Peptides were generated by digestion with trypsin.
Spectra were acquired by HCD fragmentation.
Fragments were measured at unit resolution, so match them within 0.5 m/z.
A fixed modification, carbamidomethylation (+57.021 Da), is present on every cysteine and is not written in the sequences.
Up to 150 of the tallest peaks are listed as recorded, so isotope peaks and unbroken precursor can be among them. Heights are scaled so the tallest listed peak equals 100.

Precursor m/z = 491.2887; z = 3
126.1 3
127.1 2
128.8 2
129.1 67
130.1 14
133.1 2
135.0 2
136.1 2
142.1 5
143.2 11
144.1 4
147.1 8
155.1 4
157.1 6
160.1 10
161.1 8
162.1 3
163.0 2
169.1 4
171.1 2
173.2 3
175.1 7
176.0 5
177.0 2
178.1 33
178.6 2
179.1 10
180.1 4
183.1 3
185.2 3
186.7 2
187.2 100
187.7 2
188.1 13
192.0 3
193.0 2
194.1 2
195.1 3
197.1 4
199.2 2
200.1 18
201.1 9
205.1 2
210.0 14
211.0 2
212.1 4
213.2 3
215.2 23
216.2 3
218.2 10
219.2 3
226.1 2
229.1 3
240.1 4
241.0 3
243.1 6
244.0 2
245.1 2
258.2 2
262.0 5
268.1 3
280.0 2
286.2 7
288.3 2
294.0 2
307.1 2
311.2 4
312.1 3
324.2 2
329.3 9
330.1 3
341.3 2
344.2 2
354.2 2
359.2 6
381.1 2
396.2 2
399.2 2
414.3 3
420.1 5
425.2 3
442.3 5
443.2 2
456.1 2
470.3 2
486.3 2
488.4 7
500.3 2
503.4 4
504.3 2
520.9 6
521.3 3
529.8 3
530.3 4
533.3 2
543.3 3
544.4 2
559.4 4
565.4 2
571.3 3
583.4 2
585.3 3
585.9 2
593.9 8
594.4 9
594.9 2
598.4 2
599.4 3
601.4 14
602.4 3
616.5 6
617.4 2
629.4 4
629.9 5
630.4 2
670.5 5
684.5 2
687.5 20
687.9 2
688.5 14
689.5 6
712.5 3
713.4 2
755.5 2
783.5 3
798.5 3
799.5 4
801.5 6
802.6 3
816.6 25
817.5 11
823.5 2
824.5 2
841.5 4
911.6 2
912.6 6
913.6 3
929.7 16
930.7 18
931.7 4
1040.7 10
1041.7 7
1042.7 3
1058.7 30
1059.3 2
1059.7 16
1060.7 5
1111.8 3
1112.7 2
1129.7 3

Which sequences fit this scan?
{"TLAKELEALREAK": "99%"}

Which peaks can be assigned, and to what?
187.2 a(2), 129.1 y(1)-H2O, 1058.7 y(9), 816.6 y(7), 215.2 b(2), 687.5 y(6), 200.1 y(2)-H2O, 929.7 y(8), 817.5 y(7) isotope, 218.2 y(2), 1040.7 y(9)-H2O, 593.9 y(10)++, 147.1 y(1), 1041.7 y(9)-H2O isotope, 286.2 b(3), 616.5 y(5), 503.4 y(4), 414.3 b(4), 543.3 b(5), 258.2 a(3), 617.4 y(5) isotope

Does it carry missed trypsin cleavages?
missed=2; after K4 and R10.